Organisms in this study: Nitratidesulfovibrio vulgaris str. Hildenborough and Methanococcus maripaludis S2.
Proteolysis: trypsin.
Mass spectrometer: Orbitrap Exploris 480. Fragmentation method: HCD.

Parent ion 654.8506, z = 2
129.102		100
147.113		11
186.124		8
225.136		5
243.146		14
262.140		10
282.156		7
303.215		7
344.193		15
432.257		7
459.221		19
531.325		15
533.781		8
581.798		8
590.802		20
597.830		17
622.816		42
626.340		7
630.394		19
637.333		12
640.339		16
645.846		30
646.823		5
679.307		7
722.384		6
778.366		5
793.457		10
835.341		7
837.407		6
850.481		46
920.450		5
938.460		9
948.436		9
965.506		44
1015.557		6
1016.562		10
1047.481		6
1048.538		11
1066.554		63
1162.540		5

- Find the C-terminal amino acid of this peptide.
  K (lysine).

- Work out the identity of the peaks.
  y1 +K 147.113 | y2 +R 303.215 | y3 +E 432.257 | y4 +V 531.325 | y5 +V 630.394 | y6 +Y 793.457 | y7 +G 850.481 | y8 +D 965.506 | y9 +T 1066.554 | y9^2 533.781 | y10^2 +K 597.830 | y11^2 +G 626.340 | b3 +GGK 243.146 | b4 +T 344.193 | b5 +D 459.221 | b7 +GY 679.307 | b11^2 581.798 | y1-H2O 129.102 | y9-H2O 1048.538 | b3-H2O 225.136 | precursor-H2O^2 645.846 | internal-GK 186.124

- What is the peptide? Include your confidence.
  GGKTDGYVVERK 99%

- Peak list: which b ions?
  b3, b4, b5, b7 and b11.

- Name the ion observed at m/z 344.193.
  m/z 344.193 is due to b4, that is, the first 4 residues (GGKT), charge 1+.